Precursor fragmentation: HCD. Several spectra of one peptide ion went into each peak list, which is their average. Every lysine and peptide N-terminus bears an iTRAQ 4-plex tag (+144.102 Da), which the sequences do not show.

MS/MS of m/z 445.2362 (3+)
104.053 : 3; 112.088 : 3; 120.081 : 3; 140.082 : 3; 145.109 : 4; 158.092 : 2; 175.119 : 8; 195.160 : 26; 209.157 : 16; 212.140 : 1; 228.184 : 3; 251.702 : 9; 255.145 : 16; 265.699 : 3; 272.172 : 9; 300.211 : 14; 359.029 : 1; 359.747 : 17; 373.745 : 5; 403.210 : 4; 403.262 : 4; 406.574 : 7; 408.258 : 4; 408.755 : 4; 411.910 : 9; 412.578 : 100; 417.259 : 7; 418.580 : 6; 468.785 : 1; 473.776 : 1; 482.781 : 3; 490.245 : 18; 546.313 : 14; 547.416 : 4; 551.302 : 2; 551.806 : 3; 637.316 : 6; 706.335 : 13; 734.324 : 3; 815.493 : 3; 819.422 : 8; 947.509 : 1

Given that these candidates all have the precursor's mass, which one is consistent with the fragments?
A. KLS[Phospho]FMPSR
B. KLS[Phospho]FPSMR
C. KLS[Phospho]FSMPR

Answer: C, KLS[Phospho]FSMPR. b and y ions matched in the spectrum: 5 for A, 5 for B and 7 for C.

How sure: 0.99
Assignments:
104.053 imm(M)
112.088 imm(R-NH3)
120.081 imm(F)
145.109 cleaved tag
158.092 y(1)-NH3
175.119 y(1)
209.157 b(1)^2+
255.145 y(2)-NH3
265.699 b(2)^2+
272.172 y(2)
300.211 b(3)-H3PO4^2+
373.745 b(4)-H3PO4^2+
403.210 y(3)
412.578 parent-H3PO4^3+
417.259 b(5)-H3PO4^2+
482.781 b(6)-H3PO4^2+
490.245 y(4)
637.316 y(5)
706.335 y(6)-H3PO4
819.422 y(7)-H3PO4